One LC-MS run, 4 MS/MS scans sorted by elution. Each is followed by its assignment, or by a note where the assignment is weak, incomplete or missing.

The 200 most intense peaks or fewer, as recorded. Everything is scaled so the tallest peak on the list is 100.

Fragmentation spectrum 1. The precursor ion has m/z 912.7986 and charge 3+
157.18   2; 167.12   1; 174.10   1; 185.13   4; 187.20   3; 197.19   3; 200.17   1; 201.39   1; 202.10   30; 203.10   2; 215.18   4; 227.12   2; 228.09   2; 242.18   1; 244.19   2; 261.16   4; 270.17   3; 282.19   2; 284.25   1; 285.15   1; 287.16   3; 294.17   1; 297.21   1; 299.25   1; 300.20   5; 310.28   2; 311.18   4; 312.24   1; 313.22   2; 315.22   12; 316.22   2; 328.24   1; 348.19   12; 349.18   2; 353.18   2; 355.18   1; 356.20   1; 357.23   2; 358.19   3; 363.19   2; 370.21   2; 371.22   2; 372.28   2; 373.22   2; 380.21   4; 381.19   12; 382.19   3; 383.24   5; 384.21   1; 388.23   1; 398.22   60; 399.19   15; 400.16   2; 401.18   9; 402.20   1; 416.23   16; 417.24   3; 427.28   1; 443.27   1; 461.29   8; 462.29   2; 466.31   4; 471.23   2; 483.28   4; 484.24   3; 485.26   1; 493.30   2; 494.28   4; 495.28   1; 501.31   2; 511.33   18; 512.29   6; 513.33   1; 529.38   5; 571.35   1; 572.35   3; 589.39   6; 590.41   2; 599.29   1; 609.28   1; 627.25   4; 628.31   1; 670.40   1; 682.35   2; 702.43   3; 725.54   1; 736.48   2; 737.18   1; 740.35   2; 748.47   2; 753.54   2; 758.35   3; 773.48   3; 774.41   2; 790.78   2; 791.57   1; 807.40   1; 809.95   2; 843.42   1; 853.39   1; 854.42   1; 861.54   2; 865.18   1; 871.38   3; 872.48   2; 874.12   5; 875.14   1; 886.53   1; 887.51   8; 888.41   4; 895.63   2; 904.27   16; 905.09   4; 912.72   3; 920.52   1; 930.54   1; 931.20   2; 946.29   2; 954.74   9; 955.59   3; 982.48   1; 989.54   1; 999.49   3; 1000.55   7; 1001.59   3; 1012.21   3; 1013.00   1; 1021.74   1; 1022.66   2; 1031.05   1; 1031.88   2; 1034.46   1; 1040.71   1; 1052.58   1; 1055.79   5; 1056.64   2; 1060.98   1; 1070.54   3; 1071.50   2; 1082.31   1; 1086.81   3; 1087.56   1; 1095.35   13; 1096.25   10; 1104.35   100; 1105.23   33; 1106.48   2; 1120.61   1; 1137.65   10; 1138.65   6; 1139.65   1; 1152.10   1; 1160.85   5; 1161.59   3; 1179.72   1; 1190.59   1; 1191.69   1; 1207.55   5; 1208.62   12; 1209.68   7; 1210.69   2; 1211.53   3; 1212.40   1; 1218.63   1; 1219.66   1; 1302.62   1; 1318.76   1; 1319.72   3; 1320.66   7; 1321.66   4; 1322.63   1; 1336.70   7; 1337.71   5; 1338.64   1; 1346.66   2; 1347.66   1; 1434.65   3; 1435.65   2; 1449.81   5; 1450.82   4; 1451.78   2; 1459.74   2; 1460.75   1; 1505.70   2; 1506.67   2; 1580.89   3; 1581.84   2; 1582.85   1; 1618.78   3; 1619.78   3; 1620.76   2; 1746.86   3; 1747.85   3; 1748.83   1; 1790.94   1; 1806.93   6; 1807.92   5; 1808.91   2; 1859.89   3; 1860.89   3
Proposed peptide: SNITIPSDTPEMLQAHIN[Deamidated]ALQISNK (fair, 75%); or SNITIPSDTPEMLQ[Deamidated]AHINALQISNK (speculative, 15%)
Localization is not certain.
Precursor neutral mass: 2735.374 Da
Fragment matches, assuming the first: 1104.35 y20++, 398.22 b4-H2O+, 202.10 b2+, 511.33 b5-H2O+, 416.23 b4+, 904.27 y16++, 348.19 y3+, 315.22 b3+, 1137.65 b11-H2O+, 954.74 y17++, 461.29 y4+, 1320.66 y12-NH3+, 589.39 y5+, 529.38 b5+, 261.16 y2+, 185.13 b2-NH3+, 1321.66 y12-NH3+ isotope, 702.43 y6+, 1319.72 y12-H2O+, 572.35 y5-NH3+, 417.24 b4+ isotope, 287.16 a3+, 773.48 y7+, 462.29 y4+ isotope, 774.41 y7+ isotope, 590.41 y5+ isotope

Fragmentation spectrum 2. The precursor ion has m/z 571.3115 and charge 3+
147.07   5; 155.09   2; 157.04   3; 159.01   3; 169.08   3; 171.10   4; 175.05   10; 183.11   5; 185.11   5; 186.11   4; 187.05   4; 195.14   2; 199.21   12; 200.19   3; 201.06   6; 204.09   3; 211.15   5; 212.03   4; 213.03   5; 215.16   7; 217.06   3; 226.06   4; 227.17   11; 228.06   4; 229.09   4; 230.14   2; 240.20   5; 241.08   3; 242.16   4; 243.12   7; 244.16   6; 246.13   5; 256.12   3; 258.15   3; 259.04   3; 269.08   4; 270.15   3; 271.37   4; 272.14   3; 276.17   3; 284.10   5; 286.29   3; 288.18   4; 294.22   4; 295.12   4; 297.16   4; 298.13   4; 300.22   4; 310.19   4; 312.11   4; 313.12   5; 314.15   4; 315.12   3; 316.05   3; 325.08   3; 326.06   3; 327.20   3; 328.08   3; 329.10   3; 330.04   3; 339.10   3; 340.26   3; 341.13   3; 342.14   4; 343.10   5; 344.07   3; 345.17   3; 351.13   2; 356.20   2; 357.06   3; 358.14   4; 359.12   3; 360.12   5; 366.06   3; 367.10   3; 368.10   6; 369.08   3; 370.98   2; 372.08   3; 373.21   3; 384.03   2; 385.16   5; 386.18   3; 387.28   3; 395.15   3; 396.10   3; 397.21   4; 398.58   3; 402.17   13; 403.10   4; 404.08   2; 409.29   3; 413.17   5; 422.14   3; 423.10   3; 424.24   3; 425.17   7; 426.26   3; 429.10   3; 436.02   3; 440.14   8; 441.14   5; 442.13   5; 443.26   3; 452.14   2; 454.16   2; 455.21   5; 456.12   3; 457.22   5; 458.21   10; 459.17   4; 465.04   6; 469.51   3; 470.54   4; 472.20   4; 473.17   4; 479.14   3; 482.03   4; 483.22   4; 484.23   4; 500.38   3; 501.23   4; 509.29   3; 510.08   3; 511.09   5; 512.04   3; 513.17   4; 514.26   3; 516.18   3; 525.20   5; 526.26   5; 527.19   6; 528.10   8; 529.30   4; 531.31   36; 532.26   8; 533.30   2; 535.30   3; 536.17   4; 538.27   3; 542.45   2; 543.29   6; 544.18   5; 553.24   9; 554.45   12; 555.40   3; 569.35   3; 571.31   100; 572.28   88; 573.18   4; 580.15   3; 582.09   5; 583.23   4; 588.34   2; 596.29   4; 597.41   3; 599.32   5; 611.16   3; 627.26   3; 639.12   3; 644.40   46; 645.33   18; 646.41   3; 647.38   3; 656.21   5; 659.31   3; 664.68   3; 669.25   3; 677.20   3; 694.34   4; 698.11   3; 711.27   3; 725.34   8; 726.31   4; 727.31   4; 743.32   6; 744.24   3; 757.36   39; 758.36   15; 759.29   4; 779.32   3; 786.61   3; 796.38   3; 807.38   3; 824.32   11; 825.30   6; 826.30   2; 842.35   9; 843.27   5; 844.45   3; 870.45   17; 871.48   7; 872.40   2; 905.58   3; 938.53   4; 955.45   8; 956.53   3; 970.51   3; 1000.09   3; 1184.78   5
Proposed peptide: ACANPAAGSVILLENLR (firm, 99%)
Bonds covered: 12 of 16
Precursor neutral mass: 1710.913 Da
Order taken from the database: A1-A3, A7-G8, L16-R17
Fragment matches: 644.40 y5+, 757.36 y6+, 531.31 y4+, 645.33 y5+ isotope, 870.45 y7+, 758.36 y6+ isotope, 402.17 y3+, 824.32 b10-H2O+, 175.05 y1+ or b2+, 842.35 b10+, 528.10 b6+, 532.26 y4+ isotope, 440.14 b5-NH3+, 955.45 b11+, 871.48 y7+ isotope, 743.32 b9+, 360.12 b4+, 385.16 y3-NH3+, 457.22 b5+, 843.27 b10+ isotope, 246.13 b3+, 343.10 b4-NH3+, 656.21 b8+, 403.10 y3+ isotope, 529.30 b6+ isotope, 288.18 y2+, 956.53 b11+ isotope, 744.24 b9+ isotope

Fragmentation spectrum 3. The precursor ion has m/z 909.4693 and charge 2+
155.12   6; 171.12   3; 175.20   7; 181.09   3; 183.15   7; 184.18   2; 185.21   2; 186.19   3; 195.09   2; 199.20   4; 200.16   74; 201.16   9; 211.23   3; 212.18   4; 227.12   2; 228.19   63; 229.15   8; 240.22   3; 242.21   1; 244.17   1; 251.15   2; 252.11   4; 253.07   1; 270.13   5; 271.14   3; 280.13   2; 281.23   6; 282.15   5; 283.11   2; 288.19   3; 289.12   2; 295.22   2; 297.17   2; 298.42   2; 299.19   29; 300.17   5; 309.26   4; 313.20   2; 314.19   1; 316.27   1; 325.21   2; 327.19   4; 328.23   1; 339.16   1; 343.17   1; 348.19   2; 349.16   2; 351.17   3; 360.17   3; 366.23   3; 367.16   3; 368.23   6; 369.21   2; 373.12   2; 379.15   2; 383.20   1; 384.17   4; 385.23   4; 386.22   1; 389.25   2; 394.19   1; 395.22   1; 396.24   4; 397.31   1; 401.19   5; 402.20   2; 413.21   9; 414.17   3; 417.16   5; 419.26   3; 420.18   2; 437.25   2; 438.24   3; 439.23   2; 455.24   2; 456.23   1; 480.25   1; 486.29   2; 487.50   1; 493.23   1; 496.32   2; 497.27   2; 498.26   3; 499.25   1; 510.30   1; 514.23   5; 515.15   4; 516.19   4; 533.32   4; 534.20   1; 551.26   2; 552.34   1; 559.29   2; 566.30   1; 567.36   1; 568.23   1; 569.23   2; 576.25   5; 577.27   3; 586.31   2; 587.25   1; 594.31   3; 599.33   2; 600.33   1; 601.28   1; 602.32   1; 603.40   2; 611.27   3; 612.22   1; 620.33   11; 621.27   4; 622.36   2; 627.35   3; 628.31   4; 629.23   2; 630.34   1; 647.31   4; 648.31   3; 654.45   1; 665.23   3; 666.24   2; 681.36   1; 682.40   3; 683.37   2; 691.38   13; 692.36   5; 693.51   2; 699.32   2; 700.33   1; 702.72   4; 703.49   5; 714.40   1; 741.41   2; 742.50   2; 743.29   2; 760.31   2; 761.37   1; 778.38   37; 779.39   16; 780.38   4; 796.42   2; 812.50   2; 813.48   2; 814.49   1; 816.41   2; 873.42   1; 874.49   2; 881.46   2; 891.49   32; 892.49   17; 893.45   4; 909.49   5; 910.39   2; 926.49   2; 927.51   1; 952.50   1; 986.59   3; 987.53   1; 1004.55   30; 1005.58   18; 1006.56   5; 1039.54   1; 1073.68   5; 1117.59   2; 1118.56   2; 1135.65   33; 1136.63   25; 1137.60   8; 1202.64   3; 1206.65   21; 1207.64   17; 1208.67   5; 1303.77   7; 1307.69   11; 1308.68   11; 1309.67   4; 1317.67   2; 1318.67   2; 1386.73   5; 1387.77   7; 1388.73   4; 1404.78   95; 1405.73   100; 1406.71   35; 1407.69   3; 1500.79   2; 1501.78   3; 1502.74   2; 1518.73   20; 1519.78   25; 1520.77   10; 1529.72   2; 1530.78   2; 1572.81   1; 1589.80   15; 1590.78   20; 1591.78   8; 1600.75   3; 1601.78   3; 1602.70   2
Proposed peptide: NIANPTAMLLSASNMLR selected as M+1 (tentative, 55%)
Precursor neutral mass: 1816.924 Da (M+1 peak)
Fragment matches: 1405.73 y13+ isotope, 1404.78 y13+, 200.16 a2+, 228.19 b2+, 778.38 y7+, 1135.65 y10+, 891.49 y8+, 1004.55 y9+, 299.19 b3+, 1136.63 y10+ isotope, 1206.65 y11+, 1518.73 y14+, 1005.58 y9+ isotope, 892.49 y8+ isotope, 1207.64 y11+ isotope, 779.39 y7+ isotope, 1589.80 y15+, 691.38 y6+, 1307.69 y12+, 1308.68 y12+ isotope, 620.33 y5+, 413.21 b4+, 1387.77 y13-NH3+, 175.20 y1+, 281.23 b3-H2O+, 692.36 y6+ isotope, 1386.73 y13-H2O+, 621.27 y5+ isotope, 1388.73 y13-NH3+ isotope, 396.24 b4-NH3+, 385.23 a4+, 533.32 y4+, 288.19 y2+, 682.40 b7+, 986.59 y9-H2O+, 611.27 b6+, 419.26 y3+, 594.31 b6-NH3+, 414.17 b4+ isotope, 796.42 b8-NH3+, 813.48 b8+, 874.49 y8-NH3+, 683.37 b7+ isotope, 534.20 y4+ isotope, 397.31 b4-NH3+ isotope, 814.49 b8+ isotope, 612.22 b6+ isotope

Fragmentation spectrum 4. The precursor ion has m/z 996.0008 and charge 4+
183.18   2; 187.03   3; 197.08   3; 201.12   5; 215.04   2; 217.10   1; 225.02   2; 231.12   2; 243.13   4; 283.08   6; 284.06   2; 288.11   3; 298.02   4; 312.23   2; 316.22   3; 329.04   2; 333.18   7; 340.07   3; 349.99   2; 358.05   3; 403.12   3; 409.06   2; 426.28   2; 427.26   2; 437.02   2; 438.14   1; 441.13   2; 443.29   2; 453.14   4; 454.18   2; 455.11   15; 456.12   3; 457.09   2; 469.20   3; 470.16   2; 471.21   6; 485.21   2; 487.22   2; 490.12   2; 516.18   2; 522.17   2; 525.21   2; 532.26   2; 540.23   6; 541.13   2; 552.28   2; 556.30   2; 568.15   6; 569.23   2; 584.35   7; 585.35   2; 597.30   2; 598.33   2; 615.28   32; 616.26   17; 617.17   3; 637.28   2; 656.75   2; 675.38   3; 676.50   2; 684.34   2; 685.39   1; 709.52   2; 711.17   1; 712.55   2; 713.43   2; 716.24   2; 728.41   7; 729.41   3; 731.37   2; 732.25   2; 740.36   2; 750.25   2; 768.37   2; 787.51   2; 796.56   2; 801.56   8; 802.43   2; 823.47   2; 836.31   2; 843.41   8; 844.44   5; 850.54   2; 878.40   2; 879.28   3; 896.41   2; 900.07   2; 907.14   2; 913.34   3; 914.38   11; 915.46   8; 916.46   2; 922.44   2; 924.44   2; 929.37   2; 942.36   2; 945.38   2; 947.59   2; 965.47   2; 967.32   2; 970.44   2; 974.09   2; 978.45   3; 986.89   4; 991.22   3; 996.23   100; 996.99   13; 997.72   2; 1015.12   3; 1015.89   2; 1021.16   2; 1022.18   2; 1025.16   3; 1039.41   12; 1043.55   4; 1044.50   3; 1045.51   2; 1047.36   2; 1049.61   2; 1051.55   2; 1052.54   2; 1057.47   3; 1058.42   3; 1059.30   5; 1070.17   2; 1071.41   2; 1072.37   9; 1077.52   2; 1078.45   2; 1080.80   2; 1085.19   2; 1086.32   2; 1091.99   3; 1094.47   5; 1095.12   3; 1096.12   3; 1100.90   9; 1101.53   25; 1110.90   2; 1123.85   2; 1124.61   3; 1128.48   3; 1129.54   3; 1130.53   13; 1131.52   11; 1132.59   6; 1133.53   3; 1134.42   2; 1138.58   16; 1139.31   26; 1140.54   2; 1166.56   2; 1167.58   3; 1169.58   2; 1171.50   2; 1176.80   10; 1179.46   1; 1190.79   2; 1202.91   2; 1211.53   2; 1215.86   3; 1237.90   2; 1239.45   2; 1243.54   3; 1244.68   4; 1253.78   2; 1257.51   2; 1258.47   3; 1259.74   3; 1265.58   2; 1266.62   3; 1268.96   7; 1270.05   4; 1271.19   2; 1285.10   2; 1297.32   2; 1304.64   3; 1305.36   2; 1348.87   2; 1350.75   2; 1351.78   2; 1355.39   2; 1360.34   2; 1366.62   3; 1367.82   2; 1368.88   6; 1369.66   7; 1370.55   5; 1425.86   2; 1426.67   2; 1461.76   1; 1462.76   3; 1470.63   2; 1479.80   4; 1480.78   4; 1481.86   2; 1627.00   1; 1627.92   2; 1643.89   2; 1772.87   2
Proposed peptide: EVELLKPIEDVTIYEKESASFDAEISEADIPGQWK selected as M+2 (firm, 99%)
Bonds covered: 20 of 34
Precursor neutral mass: 3979.974 Da (M+2 peak)
Order taken from the database: E1-E3, K6-E9, V11-T12, Y14-E17, S20-D22, P31-Q33, W34-K35
Fragment matches: 615.28 y5+, 616.26 y5+ isotope, 1138.58 a10+, 1130.53 y10+, 914.38 y8+, 1131.52 y10+ isotope, 843.41 y7+, 915.46 y8+ isotope, 1268.96 b22++, 333.18 y2+, 728.41 y6+, 584.35 b5+, 1368.88 b24++, 471.21 b4+, 844.44 y7+ isotope, 201.12 a2+, 1094.47 b19++, 1480.78 b13+ isotope, 1043.55 y9+, 1479.80 b13+, 358.05 b3+, 316.22 y2-NH3+, 1015.12 b17++, 340.07 b3-H2O+, 729.41 y6+ isotope, 1044.50 y9+ isotope, 991.22 p-H2O++++, 1058.42 b18++, 1259.74 b22-H2O++, 1366.62 b12+, 1304.64 b23++, 1243.54 y11+, 1462.76 b13-NH3+, 1166.56 b10+, 896.41 y8-H2O+, 585.35 b5+ isotope, 1051.55 b9+, 598.33 y5-NH3+, 597.30 y5-H2O+, 1461.76 b13-H2O+

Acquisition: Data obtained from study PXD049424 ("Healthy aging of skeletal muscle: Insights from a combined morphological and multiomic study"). The sample material stems from Homo sapiens. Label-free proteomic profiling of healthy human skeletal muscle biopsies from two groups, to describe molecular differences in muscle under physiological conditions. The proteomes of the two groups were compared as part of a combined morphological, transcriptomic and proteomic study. Conditions of this sample: material: skeletal muscle biopsy; clinical group: healthy (no neuromuscular disorder); extract: whole tissue protein lysate, tryptic digest. Proteolysis was carried out with trypsin. How were the spectra acquired? On Orbitrap Fusion Lumos, using HCD. MS2 resolution: low (0.5 m/z tolerance).